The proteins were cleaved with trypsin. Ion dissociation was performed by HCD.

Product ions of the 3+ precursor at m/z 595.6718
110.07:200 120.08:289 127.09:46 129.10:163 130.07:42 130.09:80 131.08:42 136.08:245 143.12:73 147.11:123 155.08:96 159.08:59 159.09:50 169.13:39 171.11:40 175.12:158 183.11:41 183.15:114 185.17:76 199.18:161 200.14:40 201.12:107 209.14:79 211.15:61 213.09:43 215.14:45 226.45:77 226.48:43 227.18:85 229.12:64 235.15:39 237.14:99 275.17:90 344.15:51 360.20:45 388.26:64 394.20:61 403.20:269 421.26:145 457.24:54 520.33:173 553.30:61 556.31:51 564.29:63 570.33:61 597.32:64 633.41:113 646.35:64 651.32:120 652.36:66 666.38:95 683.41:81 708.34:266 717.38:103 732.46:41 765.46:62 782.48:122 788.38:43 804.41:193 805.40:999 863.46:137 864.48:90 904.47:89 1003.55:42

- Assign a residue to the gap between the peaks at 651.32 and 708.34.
  Subtraction gives 57.02, which matches the residue mass of glycine (G) (57.02).

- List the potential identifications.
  {"LLNATGIVVVPGSGFGQR": 0.99}

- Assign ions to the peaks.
  120.08	immonium F
127.09	int. PG-CO
131.08	int. TG-CO
143.12	int. GI-CO
155.08	int. PG
159.08	int. TG
171.11	int. GI
175.12	y1+
199.18	a2+
227.18	b2+
360.20	y3+
394.20	y8-H2O++
403.20	y8++
553.30	b6-NH3+
564.29	y5+
570.33	b6+
651.32	y6+
666.38	b7-NH3+
683.41	b7+
708.34	y7+
765.46	b8-NH3+
782.48	b8+
788.38	y8-NH3+
805.40	y8+
904.47	y9+
1003.55	y10+

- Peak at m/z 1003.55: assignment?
  The m/z 1003.55 peak is y10+, meaning the last 10 residues (VVPGSGFGQR), charge 1+.